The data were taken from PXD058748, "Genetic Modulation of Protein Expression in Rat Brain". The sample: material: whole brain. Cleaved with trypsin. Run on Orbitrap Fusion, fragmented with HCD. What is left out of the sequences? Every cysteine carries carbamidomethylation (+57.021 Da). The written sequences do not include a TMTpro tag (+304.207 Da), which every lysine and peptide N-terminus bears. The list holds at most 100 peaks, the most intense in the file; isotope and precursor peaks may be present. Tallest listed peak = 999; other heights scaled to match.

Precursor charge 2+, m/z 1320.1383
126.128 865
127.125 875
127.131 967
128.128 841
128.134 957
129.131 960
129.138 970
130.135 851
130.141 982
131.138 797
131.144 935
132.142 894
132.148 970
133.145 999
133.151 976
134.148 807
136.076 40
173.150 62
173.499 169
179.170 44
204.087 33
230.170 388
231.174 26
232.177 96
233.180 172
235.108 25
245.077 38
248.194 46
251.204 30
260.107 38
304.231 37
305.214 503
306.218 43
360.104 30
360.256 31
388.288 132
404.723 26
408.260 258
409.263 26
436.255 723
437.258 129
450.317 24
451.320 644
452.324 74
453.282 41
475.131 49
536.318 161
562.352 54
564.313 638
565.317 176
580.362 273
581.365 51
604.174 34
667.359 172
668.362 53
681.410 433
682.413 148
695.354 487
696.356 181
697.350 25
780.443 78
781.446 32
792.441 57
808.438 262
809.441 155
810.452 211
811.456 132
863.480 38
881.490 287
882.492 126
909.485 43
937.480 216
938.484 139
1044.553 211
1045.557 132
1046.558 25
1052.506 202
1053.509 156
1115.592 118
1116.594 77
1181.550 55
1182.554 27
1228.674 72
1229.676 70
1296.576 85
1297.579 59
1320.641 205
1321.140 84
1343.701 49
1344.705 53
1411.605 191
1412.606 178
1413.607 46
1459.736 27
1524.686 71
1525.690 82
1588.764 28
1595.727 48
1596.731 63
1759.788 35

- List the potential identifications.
  * MQMLEDEDDLAYAETEK 99%

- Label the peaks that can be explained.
  133.145 is tag reporter | 130.141 is tag reporter | 133.151 is tag reporter | 129.138 is tag reporter | 132.148 is tag reporter | 127.131 is tag reporter | 129.131 is tag reporter | 128.134 is tag reporter | 131.144 is tag reporter | 132.142 is tag reporter | 127.125 is tag reporter | 126.128 is tag reporter | 130.135 is tag reporter | 128.128 is tag reporter | 134.148 is tag reporter | 131.138 is tag reporter | 436.255 is b1 | 451.320 is y1 | 564.313 is b2 | 305.214 is tag ion | 695.354 is b3 | 681.410 is y3 | 881.490 is y5 | 580.362 is y2 | 808.438 is b4 | 408.260 is a1 | 937.480 is b5 | 810.452 is y4 | 1044.553 is y6 | 1052.506 is b6 | 1411.605 is b9 | 696.356 is b3 13C | 1412.606 is b9 13C | 565.317 is b2 13C | 667.359 is a3 | 536.318 is a2 | 1053.509 is b6 13C | 809.441 is b4 13C | 682.413 is y3 13C | 938.484 is b5 13C | 811.456 is y4 13C | 1045.557 is y6 13C | 437.258 is b1 13C | 882.492 is y5 13C | 1115.592 is y7 | 1296.576 is b8 | 1525.690 is b10 13C | 780.443 is a4 | 1116.594 is y7 13C | 452.324 is y1 13C | 1228.674 is y8 | 1524.686 is b10 | 1229.676 is y8 13C | 1596.731 is b11 13C | 1297.579 is b8 13C | 792.441 is y4-H2O | 1181.550 is b7 | 562.352 is y2-H2O | 1344.705 is y9 13C | 668.362 is a3 13C | 581.365 is y2 13C | 1343.701 is y9 | 475.131 is internal-DEDD | 1595.727 is b11 | 1413.607 is b9 13C2 | 909.485 is a5 | 306.218 is tag ion 13C | 136.076 is imm Y | 863.480 is y5-H2O | 260.107 is internal-QM | 245.077 is internal-ED | 781.446 is a4 13C | 360.104 is internal-DED | 1182.554 is b7 13C | 409.263 is a1 13C | 235.108 is internal-AY | 1046.558 is y6 13C2